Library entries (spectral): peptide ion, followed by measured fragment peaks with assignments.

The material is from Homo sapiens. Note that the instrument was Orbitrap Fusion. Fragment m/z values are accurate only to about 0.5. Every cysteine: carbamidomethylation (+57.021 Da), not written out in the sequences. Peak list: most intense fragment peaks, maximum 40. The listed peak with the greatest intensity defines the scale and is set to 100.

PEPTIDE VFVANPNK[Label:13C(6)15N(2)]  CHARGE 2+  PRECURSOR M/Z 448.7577
104.01   10
110.08   84
120.13   100 immonium F
129.07   14
130.04   11
136.07   99
137.05   75
143.05   12
147.07   10
155.01   32 y1
159.08   10
185.06   30
195.10   11
212.08   20
219.13   56 a2
220.09   10
223.06   24
235.05   22
247.11   21 b2
248.09   12
251.10   10 y2-18
266.16   10
282.19   38
284.14   11
315.26   18
349.13   11 y3-17
366.18   51 y3
371.17   16
464.34   10
470.26   11
480.20   11 y4
492.30   28
516.27   10
551.27   16 y5
629.43   24
645.28   21
650.30   27 y6
651.31   9 y6 iso1
758.35   11
797.32   11 y7
Assignment confidence: 99%

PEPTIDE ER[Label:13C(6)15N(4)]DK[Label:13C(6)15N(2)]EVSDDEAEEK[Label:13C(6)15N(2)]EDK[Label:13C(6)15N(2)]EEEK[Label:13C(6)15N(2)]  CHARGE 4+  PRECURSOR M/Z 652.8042
266.08   31
284.08   37 y2
324.59   27
329.62   40
338.69   29 b5^2+
374.15   68
388.24   47 b6^2+
461.96   28 y7^2+
488.81   30
526.86   38
529.57   24
547.05   62
552.00   27
558.70   63
573.16   28
583.46   27
597.39   26
611.58   36
616.27   100
621.00   27
644.54   30
647.19   28 b11^2+
648.37   68 parent-18^4+
676.29   53 b5
678.26   27 y5
694.43   34 y11^2+
759.51   25
775.37   28 b6
776.36   37
793.30   41 y6
816.36   41 y13^2+
817.56   25
873.93   35 y14^2+
874.79   45
904.34   37
917.54   70 y15^2+
918.51   43
922.34   45 y7
966.28   24 b16^2+
1058.52   25 y8
Assignment confidence: 99%

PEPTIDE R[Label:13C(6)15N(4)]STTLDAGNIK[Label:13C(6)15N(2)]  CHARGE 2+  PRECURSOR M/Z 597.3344
110.06   22
120.04   12
129.11   19
130.06   10
136.06   16
137.10   100 y1-18
155.10   63 y1
175.07   12
185.10   15
227.16   10
268.22   24 y2
298.16   14
425.53   11
506.29   12
510.30   31 y5
511.34   12 y5 iso1
547.41   10
569.25   20 b5
579.35   16
586.42   13
588.47   21 parent-18^2+
589.21   10
666.26   11 b6-18
684.31   65 b6
685.36   25 b6 iso1
719.92   11
731.37   12
742.33   14
743.26   10
755.31   17 b7
812.38   37 b8
813.33   22 b8 iso1
898.40   17 a9
908.36   12 b9-18
926.40   84 b9
927.39   49 b9 iso1
1011.47   29 a10
1012.43   20
1039.55   12 b10
1040.51   10
Assignment confidence: 99%

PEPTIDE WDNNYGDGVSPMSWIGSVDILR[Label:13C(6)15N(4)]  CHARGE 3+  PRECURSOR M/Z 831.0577
159.04   44 immonium W
160.05   5
185.13   17 y1
187.02   6
201.08   9
229.07   10
246.07   5
274.10   6 a2
298.13   13 y2
316.10   9
385.15   5 y7^2+
411.31   17 y3
502.22   5
526.26   10 y4
527.20   5
530.20   5 b4
573.50   6
625.34   6 y5
693.22   7 b5
712.40   14 y6
713.35   5 y6 iso1
751.37   8 y7-18
768.51   8
769.42   100 y7
770.36   41 y7 iso1
771.35   10
882.49   37 y8
883.44   18 y8 iso1
884.48   6
1004.29   7 b9-17
1068.54   16 y9
1069.51   11 y9 iso1
1090.36   5 b10-18
1091.35   8 b10-17
1108.34   5 b10
1155.56   20 y10
1156.52   12 y10 iso1
1286.57   5 y11
1383.61   7 y12
1384.61   6 y12 iso1
Assignment confidence: 99%

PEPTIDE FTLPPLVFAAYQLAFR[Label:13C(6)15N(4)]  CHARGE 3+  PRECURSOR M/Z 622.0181
176.10   22
185.14   39 y1
191.09   17
211.17   21
219.15   22
221.13   27 a2
231.12   43 b2-18
249.14   20 b2
292.11   20
308.23   59
314.24   17 y2-18
332.18   32 y2
344.20   18 b3-18
379.26   18
403.22   53 y3
407.28   59
516.35   77 y4
517.36   20 y4 iso1
554.36   25
625.40   22
626.39   17
627.37   24 y5-17
644.38   69 y5
645.42   23 y5 iso1
669.40   29 b6
696.40   25
750.44   23 b7-18
751.71   36 y13^2+
752.53   28
768.46   58 b7
769.47   29 b7 iso1
807.45   100 y6
808.44   41
878.46   96 y7
879.43   53 y7 iso1
949.47   72 y8
950.43   39 y8 iso1
1096.54   72 y9
1097.52   44 y9 iso1
1195.58   19 y10
Assignment confidence: 99%